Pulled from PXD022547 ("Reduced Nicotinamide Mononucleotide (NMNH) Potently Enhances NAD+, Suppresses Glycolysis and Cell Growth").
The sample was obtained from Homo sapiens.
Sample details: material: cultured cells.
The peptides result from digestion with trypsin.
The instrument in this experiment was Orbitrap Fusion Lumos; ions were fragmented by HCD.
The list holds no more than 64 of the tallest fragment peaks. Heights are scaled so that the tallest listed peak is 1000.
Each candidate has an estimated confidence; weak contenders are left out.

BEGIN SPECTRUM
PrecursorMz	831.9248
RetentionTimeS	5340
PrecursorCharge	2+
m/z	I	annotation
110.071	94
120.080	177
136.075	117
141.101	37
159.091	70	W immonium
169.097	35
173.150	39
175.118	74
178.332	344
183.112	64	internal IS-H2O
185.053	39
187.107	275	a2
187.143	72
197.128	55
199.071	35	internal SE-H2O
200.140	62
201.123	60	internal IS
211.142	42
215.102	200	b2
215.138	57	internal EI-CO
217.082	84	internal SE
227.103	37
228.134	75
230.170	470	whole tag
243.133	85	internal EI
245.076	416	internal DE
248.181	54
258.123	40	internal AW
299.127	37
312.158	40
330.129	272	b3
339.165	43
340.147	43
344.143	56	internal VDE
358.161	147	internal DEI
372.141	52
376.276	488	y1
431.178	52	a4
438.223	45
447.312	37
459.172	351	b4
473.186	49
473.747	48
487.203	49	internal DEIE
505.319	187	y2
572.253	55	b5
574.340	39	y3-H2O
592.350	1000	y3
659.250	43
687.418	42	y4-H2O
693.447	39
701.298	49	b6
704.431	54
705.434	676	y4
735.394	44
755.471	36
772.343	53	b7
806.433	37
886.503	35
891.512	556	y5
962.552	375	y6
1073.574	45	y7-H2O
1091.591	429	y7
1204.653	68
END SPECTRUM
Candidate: DVDEIEAWISEK(tmt)
Confidence in the match: very strong
Elemental formula: C71[13C]4H116N15[15N]O26
Calculated mass: 1661.8351 Da
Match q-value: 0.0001
Source protein: Spectrin alpha chain, non-erythrocytic 1 (SPTAN1, Q13813)
Residues: 1559-1570
Precursor neutral mass: 1661.835 Da
Stretches of unproven order: D1-V2